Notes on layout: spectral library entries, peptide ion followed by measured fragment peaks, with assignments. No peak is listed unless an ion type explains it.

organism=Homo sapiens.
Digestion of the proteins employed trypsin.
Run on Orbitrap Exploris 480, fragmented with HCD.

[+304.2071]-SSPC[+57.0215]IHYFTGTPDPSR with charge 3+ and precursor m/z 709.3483
110.071 999 imm(H)
112.087 19 imm(R-17)
120.081 19 imm(F)
136.076 49 imm(Y)
157.097 18 int SP-28
158.092 25 y1-17
167.081 16 int SP-18
175.119 218 y1
185.092 35 int SP
213.087 31 int PD
223.155 28 int IH-28
230.096 24 int PC[+57.0215]-28
245.124 40 y2-17
251.150 21 int IH
258.091 37 int PC[+57.0215]
262.151 16 y2
273.134 59 int HY-28
301.129 60 int HY
305.214 34 whole tag
341.193 73 y3-18
342.177 128 y3-17
359.204 996 y3
392.246 59 b1
451.284 18 a2
457.204 18 y4-17
461.268 50 b2-18
479.278 251 b2
493.756 194 b6^2+
554.256 41 y5-17
571.284 41 y5
575.287 45 b7^2+
729.352 70 y7
736.362 406 b4
821.451 173 a5
830.399 95 y8
849.445 337 b5
959.456 16 y9-18
977.468 186 y9
1140.532 160 y10
1277.591 64 y11
Estimated probability: 99%